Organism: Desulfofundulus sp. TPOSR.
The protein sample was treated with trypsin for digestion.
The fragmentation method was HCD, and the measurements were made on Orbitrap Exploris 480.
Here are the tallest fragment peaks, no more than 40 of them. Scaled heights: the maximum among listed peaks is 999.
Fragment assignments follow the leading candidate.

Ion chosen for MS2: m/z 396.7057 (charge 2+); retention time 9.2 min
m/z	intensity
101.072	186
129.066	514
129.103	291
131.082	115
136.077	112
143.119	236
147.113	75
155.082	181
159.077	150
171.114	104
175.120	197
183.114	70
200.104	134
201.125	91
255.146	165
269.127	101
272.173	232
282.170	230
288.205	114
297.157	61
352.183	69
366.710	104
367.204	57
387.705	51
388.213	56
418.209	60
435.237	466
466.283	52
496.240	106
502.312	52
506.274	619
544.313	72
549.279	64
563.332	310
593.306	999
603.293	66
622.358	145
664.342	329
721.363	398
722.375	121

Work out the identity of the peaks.
175.120 -> y(1) | 272.173 -> y(2) | 435.237 -> y(3) | 506.274 -> y(4) | 593.306 -> y(5) | 297.157 -> y(5)(2+) | 664.342 -> y(6) | 721.363 -> y(7) | 129.066 -> b(2) | 200.104 -> b(3) | 255.146 -> y(2)-17 | 418.209 -> y(3)-17 | 352.183 -> y(7)-18(2+) | 269.127 -> b(4)-18 | 101.072 -> a(2) | 131.082 -> int. AS-28 | 159.077 -> int. AS | 136.077 -> Y immonium

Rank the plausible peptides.
* AGASAYPR 99%

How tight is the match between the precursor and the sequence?
The calculated m/z equals 396.7036; accordingly, the error equals +5.4 ppm.

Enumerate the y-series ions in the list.
y1, y2, y3, y4, y5, y6 and y7.

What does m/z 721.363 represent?
m/z 721.363 is identified as y(7), representing the last 7 residues (GASAYPR), charge 1+.